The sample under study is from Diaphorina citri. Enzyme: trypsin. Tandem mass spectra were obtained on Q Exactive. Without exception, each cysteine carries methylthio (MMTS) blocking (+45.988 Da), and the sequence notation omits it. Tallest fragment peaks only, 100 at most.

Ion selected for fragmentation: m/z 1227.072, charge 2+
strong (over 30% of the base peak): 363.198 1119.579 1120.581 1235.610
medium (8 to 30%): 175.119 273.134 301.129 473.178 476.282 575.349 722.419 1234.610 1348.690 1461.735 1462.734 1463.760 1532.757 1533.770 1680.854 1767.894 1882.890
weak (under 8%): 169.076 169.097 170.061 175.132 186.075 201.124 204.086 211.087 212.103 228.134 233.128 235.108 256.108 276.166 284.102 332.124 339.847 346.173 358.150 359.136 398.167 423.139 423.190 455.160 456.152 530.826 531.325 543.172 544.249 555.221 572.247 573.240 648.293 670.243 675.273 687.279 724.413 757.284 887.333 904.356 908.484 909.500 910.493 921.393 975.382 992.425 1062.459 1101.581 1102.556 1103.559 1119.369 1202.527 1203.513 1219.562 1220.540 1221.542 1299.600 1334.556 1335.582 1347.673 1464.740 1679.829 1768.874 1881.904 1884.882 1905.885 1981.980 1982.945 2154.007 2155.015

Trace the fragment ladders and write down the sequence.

Precursor m/z 1227.072 at 2+ works out to 2452.129 Da neutral mass.

Series: y; read from: C-terminus; start: water plus a proton (19.018):
y1 175.119: +156.101 = R
y2 276.166: +101.047 = T
y3 363.198: +87.032 = S
y4 476.282: +113.084 = L/I
y5 575.349: +99.067 = V
y6 722.419: +147.070 = F
y ion 908.484: +186.065 = possibly W, or A + D, or E + G (order not shown)
y ion 1119.579: +211.095 = possibly N + P (order not shown)
y ion 1234.610: +115.031 = D
y ion 1461.735: +227.125 = possibly A + R, or L/I + N, or Q + V (order not shown)
y ion 1532.757: +71.022 = A
y ion 1679.829: +147.072 = F
y ion 1881.904: +202.075 = possibly A + M, or D + S (order not shown)
How far from the last y ion to MH+? 571.23 = residues left unassigned

From a start of one proton (1.007), the b ions read from the N-terminal end:
b2 301.129: +300.122 = possibly H + Y, or N + W (order not shown)
b3 358.150: +57.021 = G
b4 473.178: +115.028 = D
b5 572.247: +99.069 = V
b6 687.279: +115.032 = D
b ion 992.425: +305.146 = residues left unassigned

Joining the ladders at b 687.279 and y 1679.829: 87.04 = S

So far the sequence reads <300.122>GDVDSFA<227.125>D<211.095><186.065>FVLSTR, with masses in place of the unread parts. L stands for leucine or isoleucine, which have the same mass.

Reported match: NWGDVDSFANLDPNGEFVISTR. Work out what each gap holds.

NW weighs 300.122, for the gap of 300.122.
NL weighs 227.127, for the gap of 227.125.
PN weighs 211.096, for the gap of 211.095.
GE weighs 186.064, for the gap of 186.065.
Total: 2452.130 Da calculated, 2452.129 Da from the precursor.

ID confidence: very high, 99%
Annotation: 1119.579 = y(10); 363.198 = y(3); 273.134 = a(2); 1234.610 = y(11); 476.282 = y(4); 301.129 = b(2); 1533.770 = y(14) isotope; 1532.757 = y(14); 473.178 = b(4); 722.419 = y(6); 175.119 = y(1); 575.349 = y(5); 1461.735 = y(13); 908.484 = y(8); 1103.559 = y(10)-NH3 isotope; 276.166 = y(2); 1102.556 = y(10)-NH3; 456.152 = b(4)-NH3; 544.249 = a(5); 1347.673 = y(12); 975.382 = b(9)-NH3; 284.102 = b(2)-NH3; 1679.829 = y(15); 1202.527 = b(11)-NH3; 1881.904 = y(17); 904.356 = b(8)-NH3; 555.221 = b(5)-NH3; 1334.556 = b(12); 359.136 = int WGD; 1101.581 = y(10)-H2O; 358.150 = b(3); 687.279 = b(6); 572.247 = b(5); 670.243 = b(6)-NH3; 992.425 = b(9); 398.167 = int PNGE; 757.284 = b(7)-NH3; 346.173 = y(3)-NH3; 455.160 = b(4)-H2O; 212.103 = int PN; 235.108 = int SF; 228.134 = int NL; 201.124 = int IS